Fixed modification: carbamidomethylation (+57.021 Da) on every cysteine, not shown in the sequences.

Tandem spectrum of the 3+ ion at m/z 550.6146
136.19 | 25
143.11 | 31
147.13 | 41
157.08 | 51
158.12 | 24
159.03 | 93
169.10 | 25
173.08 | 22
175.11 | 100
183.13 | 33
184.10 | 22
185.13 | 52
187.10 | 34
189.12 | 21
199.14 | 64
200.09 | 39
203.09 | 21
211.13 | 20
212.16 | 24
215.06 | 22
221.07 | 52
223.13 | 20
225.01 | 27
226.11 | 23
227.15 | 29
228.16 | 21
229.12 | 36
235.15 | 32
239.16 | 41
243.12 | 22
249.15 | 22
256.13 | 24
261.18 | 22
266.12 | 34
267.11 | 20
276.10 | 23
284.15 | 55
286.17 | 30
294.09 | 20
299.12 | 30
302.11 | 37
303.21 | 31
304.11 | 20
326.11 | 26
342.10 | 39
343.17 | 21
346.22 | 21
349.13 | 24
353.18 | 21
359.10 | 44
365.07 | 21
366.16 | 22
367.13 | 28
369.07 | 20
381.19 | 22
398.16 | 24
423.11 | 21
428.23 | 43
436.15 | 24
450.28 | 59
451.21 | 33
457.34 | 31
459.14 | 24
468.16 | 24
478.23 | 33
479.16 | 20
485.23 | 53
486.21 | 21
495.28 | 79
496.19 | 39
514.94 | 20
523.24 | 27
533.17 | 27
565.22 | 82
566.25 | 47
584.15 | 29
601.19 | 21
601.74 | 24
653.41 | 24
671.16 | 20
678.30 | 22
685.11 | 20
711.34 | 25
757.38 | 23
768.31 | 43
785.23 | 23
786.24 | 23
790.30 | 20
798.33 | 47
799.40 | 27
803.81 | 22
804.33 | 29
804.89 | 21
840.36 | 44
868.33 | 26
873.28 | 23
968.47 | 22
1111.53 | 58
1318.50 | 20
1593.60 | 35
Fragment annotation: y1 +K at 147.13, y2 +H at 284.15, y3 +N at 398.16, y4 +P at 495.28, y6 +SW at 768.31, b2 +[+43.0058]-RV at 299.12, b3^2 +W at 243.12, y2-H2O at 266.12, y3-NH3 at 381.19, b5-H2O at 653.41, a3 at 457.34, b3 or b8^2 at 485.23, imm(W) at 159.03
ID: [+43.0058]-RVWVSNPSWPNHK
How sure: good
Elemental formula: C75H108N24O19 | Calculated mass: 1648.8223 Da | Mass error: -0.2 ppm | Intensity explained: 17% | Precursor neutral mass: 1648.822 Da

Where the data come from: Organism(s): Escherichia coli. The study compares the proteome of an ancestral methanol-dependent Escherichia coli strain (BW25113 ΔfrmA ΔtpiA expressing mdh, hps and phi) grown on methanol plus pyruvate with that of an evolved synthetic methylotroph grown on methanol alone. Five biological replicate cultures per strain were harvested at mid-exponential phase and analysed by label-free proteomics. Experimental condition: material: cells. Cleavage enzyme: trypsin. The mass spectrometer used for acquisition was Orbitrap Fusion Lumos. Fragments were measured at unit resolution, so match them within 0.5 m/z.